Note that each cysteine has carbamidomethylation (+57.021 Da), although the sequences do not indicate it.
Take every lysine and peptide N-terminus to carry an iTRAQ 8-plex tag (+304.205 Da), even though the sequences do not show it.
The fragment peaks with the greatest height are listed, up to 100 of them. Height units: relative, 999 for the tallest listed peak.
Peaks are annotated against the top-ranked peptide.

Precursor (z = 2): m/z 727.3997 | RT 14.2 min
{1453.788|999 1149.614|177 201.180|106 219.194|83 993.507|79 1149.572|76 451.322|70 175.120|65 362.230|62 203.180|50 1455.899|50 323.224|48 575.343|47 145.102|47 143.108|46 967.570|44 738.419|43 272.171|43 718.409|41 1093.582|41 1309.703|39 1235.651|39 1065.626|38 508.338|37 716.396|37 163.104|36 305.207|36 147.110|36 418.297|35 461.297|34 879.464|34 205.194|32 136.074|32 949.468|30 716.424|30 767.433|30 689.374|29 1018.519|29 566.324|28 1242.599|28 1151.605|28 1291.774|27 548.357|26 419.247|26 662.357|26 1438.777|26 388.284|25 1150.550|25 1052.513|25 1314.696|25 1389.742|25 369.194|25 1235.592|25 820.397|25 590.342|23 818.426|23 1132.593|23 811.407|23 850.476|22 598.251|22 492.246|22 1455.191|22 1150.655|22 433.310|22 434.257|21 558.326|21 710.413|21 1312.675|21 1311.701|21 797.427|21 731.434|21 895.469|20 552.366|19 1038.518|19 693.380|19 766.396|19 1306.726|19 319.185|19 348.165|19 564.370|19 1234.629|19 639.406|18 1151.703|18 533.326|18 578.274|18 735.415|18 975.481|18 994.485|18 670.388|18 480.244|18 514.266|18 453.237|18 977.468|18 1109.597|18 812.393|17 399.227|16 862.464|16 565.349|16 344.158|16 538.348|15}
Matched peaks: y1 +R at 175.120, y6 at 558.326, y8 +AS at 716.396, y9 +Y at 879.464, y10 +N at 993.507, b1 +G at 362.230, b2 +V at 461.297, b3 +N at 575.343, b4 +Y at 738.419, b9 at 1109.597, y4-NH3 at 399.227, b10-NH3 at 1149.572, a2 at 433.310, a4 at 710.413, p-H2O++ at 718.409, immonium Y at 136.074
Possible peptides:
1) GVNYASAAAGIR: 99%
Molecular formula: C56[13C]7H104N19[15N]O19
Calculated mass: 1452.7992 Da
Precursor mass error: -9.9 ppm
Measured neutral mass: 1452.785 Da
Order taken from the database: A5-S6, G10-I11

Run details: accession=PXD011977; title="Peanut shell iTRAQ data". Organism(s): Arachis hypogaea. Sample details: run type: fraction series; material: shell; extract: high-pH reversed-phase peptide fraction; itraq channels: mixed treatment conditions. Peptides were generated by digestion with trypsin. The mass spectrometer used for acquisition was TripleTOF 5600.